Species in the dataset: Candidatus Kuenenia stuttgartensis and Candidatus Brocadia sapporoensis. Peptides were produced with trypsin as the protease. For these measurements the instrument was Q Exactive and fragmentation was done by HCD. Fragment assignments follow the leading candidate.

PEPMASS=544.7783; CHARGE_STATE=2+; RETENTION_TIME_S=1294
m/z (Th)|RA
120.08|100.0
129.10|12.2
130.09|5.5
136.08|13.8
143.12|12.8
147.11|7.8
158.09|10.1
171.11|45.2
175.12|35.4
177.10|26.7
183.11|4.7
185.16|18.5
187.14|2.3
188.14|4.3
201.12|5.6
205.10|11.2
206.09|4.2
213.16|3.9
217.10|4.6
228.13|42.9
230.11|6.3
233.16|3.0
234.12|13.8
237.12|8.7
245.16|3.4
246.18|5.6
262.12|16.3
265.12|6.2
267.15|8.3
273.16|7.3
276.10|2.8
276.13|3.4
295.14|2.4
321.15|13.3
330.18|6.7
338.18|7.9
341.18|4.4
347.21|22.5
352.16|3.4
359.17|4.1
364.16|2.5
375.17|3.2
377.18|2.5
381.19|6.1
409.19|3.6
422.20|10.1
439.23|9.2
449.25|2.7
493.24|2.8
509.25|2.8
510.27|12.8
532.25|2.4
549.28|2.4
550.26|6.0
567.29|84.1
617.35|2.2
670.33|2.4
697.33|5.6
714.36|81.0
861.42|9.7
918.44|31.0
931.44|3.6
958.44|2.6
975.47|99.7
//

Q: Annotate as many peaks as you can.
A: y1 +R (175.12); y2 +Y (338.18); y3 +T (439.23); y4 +A (510.27); y5 +G (567.29); y6 +F (714.36); y7 +F (861.42); y8 +G (918.44); y9 +G (975.47); b2 +IG (171.11); b3 +G (228.13); y1-NH3 (158.09); y2-NH3 (321.15); y3-NH3 (422.20); y4-NH3 (493.24); y5-H2O (549.28); y5-NH3 (550.26); y6-NH3 (697.33); y9-NH3 (958.44); a2 (143.12); internal-GF-CO (177.10); internal-GF (205.10); internal-GAT (230.11); internal-TY-CO (237.12); internal-GGF (262.12); internal-TY (265.12); internal-FF-CO (267.15); internal-FGA (276.13); internal-FF (295.14); internal-GFF (352.16); internal-FGAT (377.18); internal-GGFF (409.19); immonium F (120.08); immonium Y (136.08)

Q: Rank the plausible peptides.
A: IGGFFGATYR [near certain]

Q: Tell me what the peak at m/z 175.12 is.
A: The peak at m/z 175.12 comes from y1, that is, the last residue (R), charge 1+.